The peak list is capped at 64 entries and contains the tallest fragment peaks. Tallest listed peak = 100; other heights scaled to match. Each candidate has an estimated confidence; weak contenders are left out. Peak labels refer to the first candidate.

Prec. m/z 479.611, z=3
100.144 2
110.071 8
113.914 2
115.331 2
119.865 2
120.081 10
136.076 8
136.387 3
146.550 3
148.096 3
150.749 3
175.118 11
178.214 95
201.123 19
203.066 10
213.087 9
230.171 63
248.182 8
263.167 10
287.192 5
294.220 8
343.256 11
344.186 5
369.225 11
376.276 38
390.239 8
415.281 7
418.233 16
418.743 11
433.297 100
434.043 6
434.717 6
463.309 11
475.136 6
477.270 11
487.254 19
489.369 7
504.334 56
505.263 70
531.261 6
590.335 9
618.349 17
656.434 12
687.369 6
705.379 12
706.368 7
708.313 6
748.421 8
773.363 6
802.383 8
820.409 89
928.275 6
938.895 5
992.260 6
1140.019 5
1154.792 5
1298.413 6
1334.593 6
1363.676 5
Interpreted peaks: 376.28 = y1, 433.30 = y2, 504.33 = y3, 287.19 = b1, 418.23 = b2, 505.26 = b3, 618.35 = b4, 705.38 = b5, 820.41 = b6, 487.25 = b3-18, 687.37 = b5-18, 390.24 = a2, 477.27 = a3, 201.12 = int(SI), 203.07 = int(SD), 230.17 = cleaved tag
Peptide call: (+229.16)-GMSISDLAGK(+229.16) (very high, 99%)
Modifications: a TMT 6/10/11-plex tag on the N-terminus and a TMT 6/10/11-plex tag on K10 | Molecular formula: C56[13C]8H111N13[15N]2O19S | Calculated mass: 1435.8110 Da | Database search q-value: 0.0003 | Species: Mus musculus | Order not shown by the fragments: none

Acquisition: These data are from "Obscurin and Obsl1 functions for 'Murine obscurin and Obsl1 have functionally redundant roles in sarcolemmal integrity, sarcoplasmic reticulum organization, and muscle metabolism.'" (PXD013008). Taxonomy: Mus musculus. Experimental condition: run type: fraction series; material: tibialis anterior muscle. Protease for the digest: trypsin. Acquisition details: instrument LTQ Orbitrap Elite, fragmentation HCD.